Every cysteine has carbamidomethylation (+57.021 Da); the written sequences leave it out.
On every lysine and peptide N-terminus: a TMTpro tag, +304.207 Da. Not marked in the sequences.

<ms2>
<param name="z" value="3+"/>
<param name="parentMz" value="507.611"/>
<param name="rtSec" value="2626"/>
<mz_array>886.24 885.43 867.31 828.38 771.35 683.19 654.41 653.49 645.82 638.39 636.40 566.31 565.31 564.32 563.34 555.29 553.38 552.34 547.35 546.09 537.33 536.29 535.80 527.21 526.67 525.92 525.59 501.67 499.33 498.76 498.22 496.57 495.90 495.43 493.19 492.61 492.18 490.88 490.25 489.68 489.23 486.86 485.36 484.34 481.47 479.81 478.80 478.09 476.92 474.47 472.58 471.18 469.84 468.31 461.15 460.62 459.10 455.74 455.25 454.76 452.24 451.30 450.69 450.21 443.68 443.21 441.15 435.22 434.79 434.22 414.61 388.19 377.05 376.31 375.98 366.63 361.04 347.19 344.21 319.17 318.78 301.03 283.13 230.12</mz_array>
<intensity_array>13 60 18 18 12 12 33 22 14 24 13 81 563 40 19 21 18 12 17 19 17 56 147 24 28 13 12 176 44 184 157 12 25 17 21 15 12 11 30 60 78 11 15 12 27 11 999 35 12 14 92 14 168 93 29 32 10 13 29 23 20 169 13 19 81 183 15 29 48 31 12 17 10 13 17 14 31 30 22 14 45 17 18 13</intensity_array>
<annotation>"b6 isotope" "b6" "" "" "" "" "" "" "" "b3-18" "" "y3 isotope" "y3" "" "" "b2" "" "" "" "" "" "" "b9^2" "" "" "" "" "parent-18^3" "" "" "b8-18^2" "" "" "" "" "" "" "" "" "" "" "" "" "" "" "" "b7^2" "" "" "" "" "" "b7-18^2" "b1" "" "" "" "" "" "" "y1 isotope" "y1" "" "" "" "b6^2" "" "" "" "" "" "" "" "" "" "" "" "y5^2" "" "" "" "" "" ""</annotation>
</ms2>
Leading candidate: YSTDGGAGGK [99%]
Modifications: only the fixed ones
Molecular formula: C53[13C]14H107N13[15N]4O22
Monoisotopic mass: 1519.8128 Da
Explained intensity: 62%
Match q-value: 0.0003
From protein: Putative secreted protease (KY5_3060c, A0A291Q939)
Location: 580-589
Taxon: Streptomyces formicae
Observed mass: 1519.811 Da
Residues the ladder does not order: T3-G5

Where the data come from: The sample analysed here came from Streptomyces formicae. Sample details: material: whole-cell biomass; medium: SFM agar; time: 5 days growth. The enzyme used for digestion was trypsin. Mass spectrometer: Orbitrap Eclipse. Fragmentation method: CID. The fragment scans are low resolution (about ±0.5 m/z).